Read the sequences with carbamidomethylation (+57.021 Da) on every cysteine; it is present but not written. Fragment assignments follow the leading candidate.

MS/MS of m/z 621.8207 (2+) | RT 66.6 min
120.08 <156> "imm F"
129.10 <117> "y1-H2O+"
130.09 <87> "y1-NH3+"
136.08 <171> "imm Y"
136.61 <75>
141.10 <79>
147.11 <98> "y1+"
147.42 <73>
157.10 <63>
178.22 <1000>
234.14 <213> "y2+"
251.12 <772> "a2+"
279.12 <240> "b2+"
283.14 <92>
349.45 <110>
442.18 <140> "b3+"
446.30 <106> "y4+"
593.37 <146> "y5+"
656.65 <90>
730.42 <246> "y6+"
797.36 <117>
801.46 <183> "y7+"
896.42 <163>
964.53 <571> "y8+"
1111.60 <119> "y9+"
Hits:
1. MFYAHFVLSK, probability 99%
Modifications: none | Theoretical neutral mass: 1241.6267 Da | Mass error: +0.1 ppm | Matched intensity: 64% | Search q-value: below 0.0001 | Precursor neutral mass: 1241.627 Da | Stretches of unproven order: V7-L8

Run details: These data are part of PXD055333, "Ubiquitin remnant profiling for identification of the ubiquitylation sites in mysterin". The biological source of the sample is Homo sapiens. Experimental condition: strain: HEK293T; material: cells; genotype: mysterin RING finger and ATPase mutant (H4014N/K2426A/K2775A) overexpression; extract: K-ε-GG ubiquitin remnant peptide enrichment. The digest was prepared with trypsin. Tandem mass spectra were obtained on Orbitrap Fusion Lumos by means of HCD fragmentation.